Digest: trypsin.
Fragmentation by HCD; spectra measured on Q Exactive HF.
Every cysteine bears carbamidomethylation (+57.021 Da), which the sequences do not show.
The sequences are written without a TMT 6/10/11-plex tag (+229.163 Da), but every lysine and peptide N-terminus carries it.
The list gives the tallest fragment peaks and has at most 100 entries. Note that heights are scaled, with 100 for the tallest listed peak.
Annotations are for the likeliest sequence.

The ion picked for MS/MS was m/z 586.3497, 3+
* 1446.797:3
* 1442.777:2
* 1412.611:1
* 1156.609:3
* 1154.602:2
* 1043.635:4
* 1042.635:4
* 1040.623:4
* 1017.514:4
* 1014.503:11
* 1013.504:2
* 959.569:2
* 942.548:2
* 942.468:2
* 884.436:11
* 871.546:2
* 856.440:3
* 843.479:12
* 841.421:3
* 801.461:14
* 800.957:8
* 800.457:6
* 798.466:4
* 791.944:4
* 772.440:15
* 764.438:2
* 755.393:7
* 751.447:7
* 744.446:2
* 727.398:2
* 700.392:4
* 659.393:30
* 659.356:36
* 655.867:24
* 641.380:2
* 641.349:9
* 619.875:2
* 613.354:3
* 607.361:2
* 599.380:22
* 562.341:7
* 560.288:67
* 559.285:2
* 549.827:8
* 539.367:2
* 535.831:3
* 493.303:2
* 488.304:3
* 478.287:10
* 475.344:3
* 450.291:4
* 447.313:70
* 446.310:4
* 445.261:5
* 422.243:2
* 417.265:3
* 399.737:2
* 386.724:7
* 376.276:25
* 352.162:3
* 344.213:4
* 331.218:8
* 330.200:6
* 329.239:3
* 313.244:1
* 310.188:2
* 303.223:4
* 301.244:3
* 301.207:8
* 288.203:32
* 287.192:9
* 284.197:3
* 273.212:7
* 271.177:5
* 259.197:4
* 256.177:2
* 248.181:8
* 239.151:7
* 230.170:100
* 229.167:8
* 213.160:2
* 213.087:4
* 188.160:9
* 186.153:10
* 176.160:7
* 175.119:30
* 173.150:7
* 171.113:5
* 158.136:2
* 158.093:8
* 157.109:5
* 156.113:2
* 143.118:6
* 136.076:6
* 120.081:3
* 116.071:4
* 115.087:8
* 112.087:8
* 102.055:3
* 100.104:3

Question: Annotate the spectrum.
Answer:
376.276	y1 +K
447.313	y2 +A
562.341	y3 +D
659.393	y4 +P
330.200	y4^2+
493.303	y7^2+ +AVR
599.380	y9^2+ +VL
287.192	b1 +G
344.213	b2 +G
445.261	b3 +T
560.288	b4 +D
659.356	b5 +V
772.440	b6 +L
843.479	b7 +A
942.548	b8 +V
549.827	b9^2+ +R
655.867	b11^2+ +PD
641.380	y4-18
798.466	y5-17
399.737	y5-17^2+
641.349	b5-18
259.197	a1
417.265	a3
744.446	a6
143.118	internal-AV-28
171.113	internal-AV
213.087	internal-PD
213.160	internal-VL
256.177	internal-VR
284.197	internal-VLA
112.087	R-17 immonium
230.170	whole tag

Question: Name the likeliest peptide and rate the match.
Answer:
1. GGTDVLAVRPDAK (very high, 99%)

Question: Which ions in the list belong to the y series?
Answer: y1, y2, y3, y4, y7 and y9.